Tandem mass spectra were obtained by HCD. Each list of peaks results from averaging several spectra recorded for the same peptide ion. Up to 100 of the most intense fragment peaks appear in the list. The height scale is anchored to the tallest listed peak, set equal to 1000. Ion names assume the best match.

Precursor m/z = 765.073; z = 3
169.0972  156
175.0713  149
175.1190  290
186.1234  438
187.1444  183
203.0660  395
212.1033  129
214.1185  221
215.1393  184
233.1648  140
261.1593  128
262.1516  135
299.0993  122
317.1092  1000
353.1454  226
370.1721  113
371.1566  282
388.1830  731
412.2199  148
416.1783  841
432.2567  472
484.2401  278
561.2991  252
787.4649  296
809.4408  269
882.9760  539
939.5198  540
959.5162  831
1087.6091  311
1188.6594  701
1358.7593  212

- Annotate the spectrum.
  175.1190 y1 +R, 262.1516 y2 +S, 432.2567 y4 +GI, 561.2991 y5 +E, 787.4649 y7 +LL, 959.5162 y9 +GD, 1087.6091 y10 +K, 1188.6594 y11 +T, 1358.7593 y13 +GI, 809.4408 y16(2+) +SAT, 882.9760 y17(2+) +F, 939.5198 y18(2+) +I, 203.0660 b2 +SD, 317.1092 b3 +N, 416.1783 b4 +V, 299.0993 b3-18, 175.0713 a2, 388.1830 a4, 186.1234 int KG, 187.1444 int IT-28, 214.1185 int NV, 215.1393 int IT, 233.1648 int IF-28, 261.1593 int IF

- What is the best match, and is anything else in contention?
  SDNVIFSATGITKGDLLEGISR
Reliability: high, 99%

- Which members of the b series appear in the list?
  b2, b3 and b4.